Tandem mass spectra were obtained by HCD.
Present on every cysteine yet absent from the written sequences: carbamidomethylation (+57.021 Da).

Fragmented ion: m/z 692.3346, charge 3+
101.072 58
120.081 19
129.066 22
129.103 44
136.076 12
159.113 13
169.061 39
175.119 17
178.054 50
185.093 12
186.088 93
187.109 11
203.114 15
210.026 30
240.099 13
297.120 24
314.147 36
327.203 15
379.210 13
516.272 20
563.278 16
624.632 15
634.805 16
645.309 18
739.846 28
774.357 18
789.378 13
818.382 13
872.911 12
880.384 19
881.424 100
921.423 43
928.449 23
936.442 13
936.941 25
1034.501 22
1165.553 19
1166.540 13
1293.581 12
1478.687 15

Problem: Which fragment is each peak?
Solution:
mz,ion
175.119,y1
379.210,y3
516.272,y4
645.309,y5
774.357,y6
921.423,y7
1034.501,y8
1165.553,y9
1478.687,y12
739.846,y12++
789.378,y13++
881.424,y15++
186.088,b2
314.147,b3
872.911,y15-NH3++
936.442,y16-H2O++
936.941,y16-NH3++
169.061,b2-NH3
297.120,b3-NH3
159.113,int. SV-CO
185.093,int. PS
187.109,int. SV
101.072,immonium Q
120.081,immonium F

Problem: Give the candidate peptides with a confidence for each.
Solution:
- GQQPSVGQQMIFEEHGFR (99%)

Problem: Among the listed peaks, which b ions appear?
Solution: b2 and b3.